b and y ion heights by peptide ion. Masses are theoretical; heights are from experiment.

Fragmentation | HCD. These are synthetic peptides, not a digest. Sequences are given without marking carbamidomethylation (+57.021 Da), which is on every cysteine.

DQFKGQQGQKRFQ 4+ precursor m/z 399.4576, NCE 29
147.076 14 y1
244.093 16 b2
289.674 1 y4^2
294.145 3 y2
382.214 26 y6^2
402.223 33 y10^3
434.562 1 b11^3
446.243 21 y7^2
450.246 6 y3
451.246 68 y11^3
510.273 3 y8^2
538.783 100 y9^2
578.341 8 y4
602.831 28 y10^2
676.365 1 y11^2
706.399 2 y5
763.421 5 y6
891.480 2 y7

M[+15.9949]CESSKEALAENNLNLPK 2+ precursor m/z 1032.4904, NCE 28
244.166 100 y2
308.073 21 b2
357.250 17 y3
437.116 22 b3
471.293 16 y4
524.148 8 b4
584.377 8 y5
683.784 8 b12^2
739.275 8 b6
740.806 16 b13^2
770.920 8 y14^2
797.348 11 b14^2
812.462 14 y7
814.436 6 y15^2
854.369 16 b15^2
868.318 17 b7
910.911 31 b16^2
939.355 17 b8
941.505 21 y8
1012.542 45 y9
1052.439 25 b9
1123.476 14 b10
1125.626 28 y10
1196.663 29 y11
1252.518 11 b11
1325.706 31 y12
1453.801 11 y13
1540.833 11 y14
1627.865 14 y15
1820.815 27 b16

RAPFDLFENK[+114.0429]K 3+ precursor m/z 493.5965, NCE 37
147.113 2 y1
228.146 11 b2
325.198 2 b3
389.251 10 y2
390.206 1 y5^2
472.267 10 b4
503.294 11 y3
587.294 100 b5
632.336 14 y4
700.378 24 b6
779.405 10 y5
847.446 3 b7
892.489 1 y6

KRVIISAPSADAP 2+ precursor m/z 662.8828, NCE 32
116.071 73 y1
187.108 27 y2
285.203 2 b2
384.758 5 b7^2
433.285 8 b8^2
476.801 7 b9^2
497.356 7 b4
512.319 10 b10^2
557.257 8 y6
569.833 100 b11^2
605.351 43 b12^2
610.440 16 b5
628.294 2 y7
697.472 9 b6
768.509 61 b7
952.594 5 b9
1023.631 10 b10
1138.658 50 b11
1209.695 35 b12